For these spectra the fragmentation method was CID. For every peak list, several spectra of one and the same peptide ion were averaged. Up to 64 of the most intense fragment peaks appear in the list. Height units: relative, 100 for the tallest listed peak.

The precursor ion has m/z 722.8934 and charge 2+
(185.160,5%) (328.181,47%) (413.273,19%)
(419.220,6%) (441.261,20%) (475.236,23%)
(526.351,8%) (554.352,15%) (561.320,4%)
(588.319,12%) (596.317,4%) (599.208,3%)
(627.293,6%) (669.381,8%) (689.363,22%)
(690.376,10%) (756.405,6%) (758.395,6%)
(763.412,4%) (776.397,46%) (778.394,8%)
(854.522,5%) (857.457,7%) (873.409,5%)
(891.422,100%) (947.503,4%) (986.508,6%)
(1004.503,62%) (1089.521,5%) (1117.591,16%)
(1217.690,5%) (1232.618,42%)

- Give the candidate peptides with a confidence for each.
  LVDLLDSTLWNR (confidence 99%)

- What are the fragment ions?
  185.160 (a2); 328.181 (b3); 413.273 (a4); 441.261 (b4); 475.236 (y3); 526.351 (a5); 554.352 (b5); 588.319 (y4); 669.381 (b6); 689.363 (y5); 690.376 (y5+i); 756.405 (b7); 758.395 (y6-H2O); 776.397 (y6); 857.457 (b8); 873.409 (y7-H2O); 891.422 (y7); 986.508 (y8-H2O); 1004.503 (y8); 1117.591 (y9); 1232.618 (y10)

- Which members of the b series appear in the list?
  b3, b4, b5, b6, b7 and b8.

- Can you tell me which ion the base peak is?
  The peak at m/z 891.422 belongs to y7, i.e. the last 7 residues (DSTLWNR), charge 1+.